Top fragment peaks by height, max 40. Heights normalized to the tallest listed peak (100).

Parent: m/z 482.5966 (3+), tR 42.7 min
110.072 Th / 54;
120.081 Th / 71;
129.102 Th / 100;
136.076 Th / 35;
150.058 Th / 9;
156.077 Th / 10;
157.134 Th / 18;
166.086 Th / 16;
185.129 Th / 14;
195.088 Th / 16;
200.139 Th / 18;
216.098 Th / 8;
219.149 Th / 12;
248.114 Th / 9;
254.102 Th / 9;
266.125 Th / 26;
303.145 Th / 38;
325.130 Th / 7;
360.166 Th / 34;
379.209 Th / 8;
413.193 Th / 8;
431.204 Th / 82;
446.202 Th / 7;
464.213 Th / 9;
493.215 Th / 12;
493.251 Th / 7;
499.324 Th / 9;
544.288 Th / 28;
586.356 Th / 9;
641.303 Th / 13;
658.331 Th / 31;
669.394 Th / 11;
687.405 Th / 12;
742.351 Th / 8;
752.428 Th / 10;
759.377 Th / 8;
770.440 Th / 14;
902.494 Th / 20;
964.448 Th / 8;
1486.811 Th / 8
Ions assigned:
mz,ion
166.086,y1+
303.145,y2+
360.166,y3+
431.204,y4+
544.288,y5+
658.331,y6+
759.377,y7+
185.129,b2+
499.324,b5+
586.356,b6+
687.405,b7+
902.494,b9+
413.193,y4-H2O+
641.303,y6-NH3+
742.351,y7-NH3+
669.394,b7-H2O+
770.440,b8-H2O+
157.134,a2+
195.088,GH internal
200.139,AK internal
216.098,TN internal
266.125,AGH internal
379.209,IAGH internal
110.072,Imm-H
120.081,Imm-F
Putative peptide: LAKSVSTTNIAGHF (99%)
PTMs: none; Molecular formula: C64H104N18O20; Precursor error: +0.4 ppm; Matched intensity: 69%; Neutral mass: 1444.768 Da; Residues whose order the peaks leave open: L1-A2, K3-V5

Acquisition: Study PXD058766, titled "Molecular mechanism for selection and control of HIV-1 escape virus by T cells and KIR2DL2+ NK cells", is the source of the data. Species listed for the study: Homo sapiens and Human immunodeficiency virus 1. Sample conditions: strain: CD4.221-C*12:02; material: B lymphoblastoid cells; treatment: HIV-1 NL4-3 PolV472A infection; genotype: virus Pol V472A mutant; time: 3 days post infection; extract: HLA class I peptides (W6/32 immunoprecipitation); fraction: even fraction pool. The peptides were analyzed without enzymatic digestion. Instrument = Q Exactive HF.